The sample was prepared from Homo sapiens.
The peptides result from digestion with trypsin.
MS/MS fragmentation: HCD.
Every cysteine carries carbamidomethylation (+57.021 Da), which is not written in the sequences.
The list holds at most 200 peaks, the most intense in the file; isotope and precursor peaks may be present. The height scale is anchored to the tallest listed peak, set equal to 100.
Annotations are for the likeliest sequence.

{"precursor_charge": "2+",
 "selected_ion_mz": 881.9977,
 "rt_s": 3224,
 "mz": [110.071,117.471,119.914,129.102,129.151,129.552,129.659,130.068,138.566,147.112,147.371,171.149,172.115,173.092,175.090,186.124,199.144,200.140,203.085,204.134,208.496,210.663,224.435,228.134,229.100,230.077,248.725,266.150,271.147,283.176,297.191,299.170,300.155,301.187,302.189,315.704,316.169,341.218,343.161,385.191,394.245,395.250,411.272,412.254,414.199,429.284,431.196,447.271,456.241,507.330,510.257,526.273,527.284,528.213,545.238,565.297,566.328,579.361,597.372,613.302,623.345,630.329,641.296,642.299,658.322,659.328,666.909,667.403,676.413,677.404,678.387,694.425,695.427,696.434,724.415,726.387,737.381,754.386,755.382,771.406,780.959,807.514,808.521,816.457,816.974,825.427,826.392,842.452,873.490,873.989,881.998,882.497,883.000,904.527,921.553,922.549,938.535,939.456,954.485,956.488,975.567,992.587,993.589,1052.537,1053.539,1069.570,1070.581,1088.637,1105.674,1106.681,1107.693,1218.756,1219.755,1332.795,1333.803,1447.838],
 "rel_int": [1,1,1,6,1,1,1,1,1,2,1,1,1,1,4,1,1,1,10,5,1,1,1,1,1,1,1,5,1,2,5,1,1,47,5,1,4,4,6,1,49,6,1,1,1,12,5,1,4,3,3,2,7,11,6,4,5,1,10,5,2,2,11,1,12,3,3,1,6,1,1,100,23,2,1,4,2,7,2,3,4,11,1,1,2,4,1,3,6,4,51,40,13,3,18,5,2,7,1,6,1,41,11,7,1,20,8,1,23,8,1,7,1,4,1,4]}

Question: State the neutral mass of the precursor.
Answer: Subtract 1.00728 from the m/z and multiply the result by 2: 1761.981 Da.

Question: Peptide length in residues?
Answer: The peptide has 17 residues.

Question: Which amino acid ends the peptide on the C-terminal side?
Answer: K, lysine.

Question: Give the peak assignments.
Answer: 147.11 [y1] | 204.13 [y2] | 301.19 [y3] | 429.28 [y4] | 597.37 [y6] | 694.43 [y7] | 807.51 [y8] | 921.55 [y9] | 992.59 [y10] | 1105.67 [y11] | 1218.76 [y12] | 1332.80 [y13] | 666.91 [y13++] | 1447.84 [y14] | 724.42 [y14++] | 780.96 [y15++] | 203.09 [b2] | 316.17 [b3] | 431.20 [b4] | 545.24 [b5] | 658.32 [b6] | 771.41 [b7] | 842.45 [b8] | 956.49 [b9] | 1069.57 [b10] | 129.10 [y1-H2O] | 186.12 [y2-H2O] | 283.18 [y3-H2O] | 411.27 [y4-H2O] | 412.25 [y4-NH3] | 677.40 [y7-NH3] | 904.53 [y9-NH3] | 975.57 [y10-NH3] | 1088.64 [y11-NH3] | 528.21 [b5-NH3] | 641.30 [b6-NH3] | 754.39 [b7-NH3] | 939.46 [b9-NH3] | 1052.54 [b10-NH3] | 175.09 [a2] | 630.33 [a6] | 873.49 [precursor-NH3++] | 882.00 [precursor++] | 200.14 [internal AK] | 228.13 [internal NL] | 230.08 [internal DN] | 266.15 [internal PPA] | 297.19 [internal PAK] | 299.17 [internal LAN] | 300.16 [internal ALD] | 341.22 [internal NLL] | 343.16 [internal LDN] | 394.25 [internal PPAK] | 414.20 [internal ALDN] | 302.19 [y3 iso1] | 395.25 [internal PPAK iso1] | 642.30 [b6-NH3 iso1] | 659.33 [b6 iso1] | 695.43 [y7 iso1] | 696.43 [y7 iso2] | 808.52 [y8 iso1] | 873.99 [precursor-NH3++ iso1] | 882.50 [precursor++ iso1] | 883.00 [precursor++ iso2] | 922.55 [y9 iso1] | 993.59 [y10 iso1] | 1053.54 [b10-NH3 iso1] | 1070.58 [b10 iso1] | 1106.68 [y11 iso1] | 1107.69 [y11 iso2] | 1219.76 [y12 iso1] | 1333.80 [y13 iso1]

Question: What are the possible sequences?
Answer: MALDNLLANLPPAKPGK 99%

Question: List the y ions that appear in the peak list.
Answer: y1, y2, y3, y4, y6, y7, y8, y9, y10, y11, y12, y13, y14 and y15.

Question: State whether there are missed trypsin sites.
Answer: Missed sites: 0.